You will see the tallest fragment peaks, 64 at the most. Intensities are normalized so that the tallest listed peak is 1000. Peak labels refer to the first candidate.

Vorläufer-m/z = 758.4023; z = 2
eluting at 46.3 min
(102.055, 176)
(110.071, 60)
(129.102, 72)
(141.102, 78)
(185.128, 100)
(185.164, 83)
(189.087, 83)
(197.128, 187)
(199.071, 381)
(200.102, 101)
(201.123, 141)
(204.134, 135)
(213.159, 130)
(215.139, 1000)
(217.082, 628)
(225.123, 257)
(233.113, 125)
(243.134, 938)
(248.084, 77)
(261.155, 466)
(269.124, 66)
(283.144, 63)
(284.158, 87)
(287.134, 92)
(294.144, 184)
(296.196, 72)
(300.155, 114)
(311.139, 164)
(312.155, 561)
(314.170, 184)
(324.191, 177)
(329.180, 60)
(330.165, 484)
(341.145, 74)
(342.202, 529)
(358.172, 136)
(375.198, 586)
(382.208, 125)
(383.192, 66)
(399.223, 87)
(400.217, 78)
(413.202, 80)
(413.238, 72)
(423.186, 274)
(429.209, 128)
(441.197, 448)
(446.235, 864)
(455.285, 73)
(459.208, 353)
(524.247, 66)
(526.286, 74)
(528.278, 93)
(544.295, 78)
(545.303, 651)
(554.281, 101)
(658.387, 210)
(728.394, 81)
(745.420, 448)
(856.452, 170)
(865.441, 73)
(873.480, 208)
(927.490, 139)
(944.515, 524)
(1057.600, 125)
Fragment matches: 102.06 -> a1; 185.13 -> IA internal; 185.16 -> IV-CO internal; 189.09 -> SE-CO internal; 199.07 -> SE-H2O internal; 200.10 -> AQ internal; 201.12 -> LS internal; 204.13 -> y2; 213.16 -> IV internal; 215.14 -> a2; 217.08 -> SE internal; 225.12 -> b2-H2O; 243.13 -> b2; 261.16 -> y3; 269.12 -> AQS-H2O internal; 287.13 -> AQS internal; 312.16 -> b3-H2O; 314.17 -> EIA internal; 329.18 -> QSI internal; 330.17 -> b3; 358.17 -> y4-NH3; 375.20 -> y4; 400.22 -> IAQS internal; 429.21 -> y5-NH3; 441.20 -> b4-H2O; 446.24 -> y5; 459.21 -> b4; 528.28 -> y6-NH3; 545.30 -> y6; 554.28 -> b5-H2O; 658.39 -> y7; 728.39 -> y8-NH3; 745.42 -> y8; 856.45 -> y9-NH3; 873.48 -> y9; 927.49 -> y10-NH3; 944.52 -> y10; 1057.60 -> y11
Sequence: ELSEIAQSIVANGKG
Assignment confidence: 0.99
Error: -2.6 ppm | Bond coverage: 12 of 14 | Source protein: Fructose-bisphosphate aldolase B (ALDOB, P05062) | Residues: 15-29

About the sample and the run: The sample originates from Homo sapiens. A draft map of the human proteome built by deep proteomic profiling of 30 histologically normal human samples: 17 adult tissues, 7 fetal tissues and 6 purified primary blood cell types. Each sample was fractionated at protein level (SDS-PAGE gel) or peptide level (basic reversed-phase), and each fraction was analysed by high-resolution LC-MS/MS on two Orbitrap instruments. The sample: clinical group: histologically normal; time: adult; material: liver; extract: basic reversed-phase peptide fractionation; method: basic reversed-phase fractionation, LTQ Orbitrap Velos; fraction: 13. Ions fragmented via HCD.